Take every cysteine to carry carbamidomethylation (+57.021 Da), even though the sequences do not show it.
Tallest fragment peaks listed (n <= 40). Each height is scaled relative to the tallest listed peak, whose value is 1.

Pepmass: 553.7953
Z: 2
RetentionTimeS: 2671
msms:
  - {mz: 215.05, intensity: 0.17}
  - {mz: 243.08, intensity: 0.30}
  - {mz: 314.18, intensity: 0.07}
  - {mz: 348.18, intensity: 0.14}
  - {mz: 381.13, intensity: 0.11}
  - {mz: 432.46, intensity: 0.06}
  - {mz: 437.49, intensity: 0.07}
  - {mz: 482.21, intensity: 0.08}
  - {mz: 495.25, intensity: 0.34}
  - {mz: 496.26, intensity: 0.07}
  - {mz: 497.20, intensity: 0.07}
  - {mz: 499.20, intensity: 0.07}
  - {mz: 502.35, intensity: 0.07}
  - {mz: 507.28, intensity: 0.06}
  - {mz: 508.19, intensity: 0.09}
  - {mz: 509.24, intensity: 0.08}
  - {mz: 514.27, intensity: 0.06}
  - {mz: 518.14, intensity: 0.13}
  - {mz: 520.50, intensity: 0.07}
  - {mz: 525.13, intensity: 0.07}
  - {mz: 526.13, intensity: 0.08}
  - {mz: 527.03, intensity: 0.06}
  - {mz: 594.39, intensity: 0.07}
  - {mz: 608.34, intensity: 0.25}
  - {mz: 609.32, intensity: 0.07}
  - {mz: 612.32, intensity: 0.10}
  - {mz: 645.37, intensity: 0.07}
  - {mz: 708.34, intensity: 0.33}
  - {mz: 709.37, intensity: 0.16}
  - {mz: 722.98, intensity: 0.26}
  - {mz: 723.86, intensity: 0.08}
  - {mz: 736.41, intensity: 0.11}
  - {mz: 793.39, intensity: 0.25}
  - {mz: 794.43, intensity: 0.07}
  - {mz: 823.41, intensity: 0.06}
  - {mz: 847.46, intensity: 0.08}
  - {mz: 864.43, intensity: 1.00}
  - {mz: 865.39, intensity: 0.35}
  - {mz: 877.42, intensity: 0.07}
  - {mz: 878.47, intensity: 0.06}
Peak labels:
348.18 → y3
495.25 → y4
608.34 → y5
736.41 → y6
793.39 → y7
864.43 → y8
497.20 → y9²⁺
243.08 → b2
314.18 → b3
499.20 → b5
612.32 → b6
847.46 → y8-NH3
482.21 → b5-NH3
594.39 → b6-H2O
215.05 → a2
496.26 → y4+i
609.32 → y5+i
794.43 → y7+i
865.39 → y8+i
Leading candidate: LEAGQLFNSK
P(correct): 99%
Calculated monoisotopic mass: 1105.5768 Da
Intensity explained: 63%
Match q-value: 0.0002
Protein match: Flagellum targeting protein kharon1 (TCDM_03483, V5B3K7)
Location: 371-380
Species: Trypanosoma cruzi

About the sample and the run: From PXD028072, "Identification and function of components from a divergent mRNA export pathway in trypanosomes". The material is from Trypanosoma cruzi Dm28c. Protease: trypsin. The instrument used was LTQ Orbitrap XL ETD. Low-resolution MS/MS; allow 0.5 m/z on fragment masses.